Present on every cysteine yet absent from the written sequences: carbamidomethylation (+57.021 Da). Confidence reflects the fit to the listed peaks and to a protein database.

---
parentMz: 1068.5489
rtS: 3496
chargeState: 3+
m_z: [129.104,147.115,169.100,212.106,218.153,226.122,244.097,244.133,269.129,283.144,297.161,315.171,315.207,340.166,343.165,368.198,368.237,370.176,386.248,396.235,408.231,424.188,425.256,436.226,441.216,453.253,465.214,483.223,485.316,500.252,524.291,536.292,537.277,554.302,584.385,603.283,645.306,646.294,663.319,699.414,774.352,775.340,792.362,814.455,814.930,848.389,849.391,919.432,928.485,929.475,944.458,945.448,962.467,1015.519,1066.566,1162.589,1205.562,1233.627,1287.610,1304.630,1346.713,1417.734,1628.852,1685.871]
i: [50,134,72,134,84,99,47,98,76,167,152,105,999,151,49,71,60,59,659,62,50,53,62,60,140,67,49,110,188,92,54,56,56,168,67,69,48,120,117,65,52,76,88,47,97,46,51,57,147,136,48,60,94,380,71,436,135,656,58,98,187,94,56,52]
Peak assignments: {"y1": 147.115, "y2": 218.153, "y3": 315.207, "y4": 386.248, "y5": 485.316, "y6": 584.385, "y7": 699.414, "y9": 928.485, "y10": 1015.519, "y11": 1162.589, "y12": 1233.627, "y13": 1346.713, "y16": 1628.852, "y16^2+": 814.930, "y17": 1685.871, "b3": 244.133, "b4": 315.171, "b6": 500.252, "b7": 663.319, "b8": 792.362, "b9": 849.391, "b10": 962.467, "b12": 1205.562, "b13": 1304.630, "y1-H2O": 129.104, "y4-H2O": 368.237, "b3-H2O": 226.122, "b4-H2O": 297.161, "b5-H2O": 368.198, "b6-NH3": 483.223, "b7-H2O": 645.306, "b7-NH3": 646.294, "b8-H2O": 774.352, "b8-NH3": 775.340, "b10-H2O": 944.458, "b10-NH3": 945.448, "b13-NH3": 1287.610, "internal AP": 169.100, "internal PN": 212.106, "internal NE": 244.097, "internal GPN": 269.129, "internal PNA": 283.144, "internal GPNA": 340.166, "internal NEV": 343.165, "internal TGPN": 370.176}
ID: AATAANYEGLNEVLTGPNAIAFSNDDVVAPAK
Probability correct: 0.99
Molecular formula: C140H219N37O49 | Theoretical neutral mass: 3202.5782 Da | Mass error: +14.5 ppm | Intensity explained: 83% | Bond coverage: 23 of 31 | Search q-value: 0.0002 | Protein: Large ribosomal subunit protein uL10 (rplJ, A0A1D2L463) | Protein positions: 65-96 | Protein's organism: Brochothrix thermosphacta

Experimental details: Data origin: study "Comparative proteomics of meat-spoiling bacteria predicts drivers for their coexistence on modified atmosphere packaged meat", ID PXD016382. Conditions of this sample: material: bacterial cells; medium: meat simulation medium; time: exponential growth phase. Enzyme: trypsin. The mass spectrometer used was Q Exactive HF-X, with HCD as the fragmentation method.